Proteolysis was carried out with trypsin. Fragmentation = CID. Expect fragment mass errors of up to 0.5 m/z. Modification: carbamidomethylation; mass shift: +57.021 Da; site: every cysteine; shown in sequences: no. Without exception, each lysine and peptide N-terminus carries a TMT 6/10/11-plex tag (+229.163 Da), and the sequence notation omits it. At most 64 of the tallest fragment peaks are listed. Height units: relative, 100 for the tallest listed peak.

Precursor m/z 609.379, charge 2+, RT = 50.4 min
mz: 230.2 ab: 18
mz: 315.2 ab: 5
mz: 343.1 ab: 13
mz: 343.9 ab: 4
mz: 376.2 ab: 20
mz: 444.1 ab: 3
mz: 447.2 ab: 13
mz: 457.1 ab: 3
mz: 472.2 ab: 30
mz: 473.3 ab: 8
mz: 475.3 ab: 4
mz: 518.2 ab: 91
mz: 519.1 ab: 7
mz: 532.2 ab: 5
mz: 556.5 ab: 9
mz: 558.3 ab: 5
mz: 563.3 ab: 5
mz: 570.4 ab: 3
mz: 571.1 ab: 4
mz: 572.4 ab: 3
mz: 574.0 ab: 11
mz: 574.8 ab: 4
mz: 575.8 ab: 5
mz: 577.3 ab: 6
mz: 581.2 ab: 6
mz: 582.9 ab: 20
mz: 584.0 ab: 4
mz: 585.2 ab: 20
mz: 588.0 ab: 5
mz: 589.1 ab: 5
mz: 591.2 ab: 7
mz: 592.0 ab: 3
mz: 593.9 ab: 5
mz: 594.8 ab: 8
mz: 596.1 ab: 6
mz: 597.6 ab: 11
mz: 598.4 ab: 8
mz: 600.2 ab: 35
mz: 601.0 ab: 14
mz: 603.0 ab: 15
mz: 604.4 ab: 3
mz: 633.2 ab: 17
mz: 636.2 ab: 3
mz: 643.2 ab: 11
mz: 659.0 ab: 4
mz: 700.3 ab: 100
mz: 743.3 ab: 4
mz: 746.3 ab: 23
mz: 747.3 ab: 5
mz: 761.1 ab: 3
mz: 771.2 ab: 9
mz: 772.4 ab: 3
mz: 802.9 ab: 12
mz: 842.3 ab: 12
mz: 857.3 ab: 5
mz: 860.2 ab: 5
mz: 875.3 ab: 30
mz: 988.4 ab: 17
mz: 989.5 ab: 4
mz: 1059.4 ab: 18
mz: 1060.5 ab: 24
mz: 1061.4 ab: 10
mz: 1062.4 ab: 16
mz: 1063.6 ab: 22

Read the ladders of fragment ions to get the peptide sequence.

At charge 2+, a precursor m/z of 609.379 gives a neutral mass of 1216.743 Da.

Series: y; read from: C-terminus; start: water plus a proton (19.018):
y1 376.2: +357.2 = K(+229.16)
y2 447.2: +71.0 = A
y3 518.2: +71.0 = A
y4 633.2: +115.0 = D
y5 746.3: +113.1 = L/I
y6 875.3: +129.0 = E
From the last y ion up to MH+: 342.5 = L/I with the terminal +229.16

From the N-terminus, the b series, with one proton (1.007) as its origin:
b1 343.1: +342.1 = L/I with the terminal +229.16
b2 472.2: +129.1 = E
b3 585.2: +113.0 = L/I
b4 700.3: +115.1 = D
b5 771.2: +70.9 = A
b6 842.3: +71.1 = A
Last b ion to whole peptide (MH+, less water): 357.4 = K(+229.16)

Result: LELDAAK, 1216.743 Da (calculated). The ladders do not distinguish L from I.

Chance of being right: 99%
Explained peaks: 376.2 (y(1)+ +K), 447.2 (y(2)+ +A), 518.2 (y(3)+ +A), 633.2 (y(4)+ +D), 746.3 (y(5)+ +L), 875.3 (y(6)+ +E), 343.1 (b(1)+ +L), 472.2 (b(2)+ +E), 585.2 (b(3)+ +L), 700.3 (b(4)+ +D), 771.2 (b(5)+ +A), 842.3 (b(6)+ +A), 857.3 (y(6)-H2O+), 315.2 (a(1)+), 444.1 (a(2)+), 600.2 (prec-H2O++), 473.3 (b(2)+ 13C), 519.1 (y(3)+ 13C), 747.3 (y(5)+ 13C), 772.4 (b(5)+ 13C)